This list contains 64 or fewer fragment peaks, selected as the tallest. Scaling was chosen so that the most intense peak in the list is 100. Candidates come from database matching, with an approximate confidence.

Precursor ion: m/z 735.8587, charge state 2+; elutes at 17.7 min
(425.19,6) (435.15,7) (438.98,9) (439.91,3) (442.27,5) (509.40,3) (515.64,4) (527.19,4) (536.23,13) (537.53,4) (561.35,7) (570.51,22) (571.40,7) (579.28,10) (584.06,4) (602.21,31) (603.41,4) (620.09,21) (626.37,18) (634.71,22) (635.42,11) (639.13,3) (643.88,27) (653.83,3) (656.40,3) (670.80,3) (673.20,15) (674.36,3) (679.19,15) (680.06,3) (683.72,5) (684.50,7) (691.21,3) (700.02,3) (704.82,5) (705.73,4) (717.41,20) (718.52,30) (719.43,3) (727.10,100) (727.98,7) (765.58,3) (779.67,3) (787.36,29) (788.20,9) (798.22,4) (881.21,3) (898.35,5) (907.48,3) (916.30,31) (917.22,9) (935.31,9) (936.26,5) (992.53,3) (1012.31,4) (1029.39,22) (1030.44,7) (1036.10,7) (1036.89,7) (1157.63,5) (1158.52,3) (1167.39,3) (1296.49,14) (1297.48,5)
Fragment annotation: 435.15 [y3], 536.23 [y4], 673.20 [y5], 787.36 [y6], 916.30 [y7], 1029.39 [y8], 579.28 [y9++], 643.88 [y10++], 679.19 [y11++], 442.27 [b4], 798.22 [b7], 935.31 [b8], 1167.39 [b10], 1296.49 [b11], 898.35 [y7-H2O], 1012.31 [y8-NH3], 634.71 [y10-H2O++], 425.19 [b4-NH3], 527.19 [a5], 727.10 [parent-H2O++], 674.36 [y5 isotope], 788.20 [y6 isotope], 917.22 [y7 isotope], 936.26 [b8 isotope], 1030.44 [y8 isotope], 1297.48 [b11 isotope]
Leading candidate: LAEQLENHTMER (high, 99%)
Modified residues: none; Theoretical neutral mass: 1469.6933 Da; Explained intensity: 57%; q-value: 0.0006; Precursor neutral mass: 1469.703 Da; Stretches of unproven order: none

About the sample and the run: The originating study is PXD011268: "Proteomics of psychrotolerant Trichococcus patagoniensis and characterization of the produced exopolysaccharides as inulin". Sample species: Trichococcus patagoniensis. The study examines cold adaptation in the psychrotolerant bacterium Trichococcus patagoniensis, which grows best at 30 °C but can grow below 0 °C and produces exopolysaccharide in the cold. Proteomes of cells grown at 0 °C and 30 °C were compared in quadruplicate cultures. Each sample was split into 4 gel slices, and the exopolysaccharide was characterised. Sample details: strain: DSM 18806T; material: cells; treatment: growth at 0 °C; extract: French press lysate, in-gel tryptic digest; fraction: gel slice c. Protein digestion was performed with trypsin. For these measurements the instrument was LTQ Orbitrap and fragmentation was done by CID. Low-resolution MS/MS; allow 0.5 m/z on fragment masses.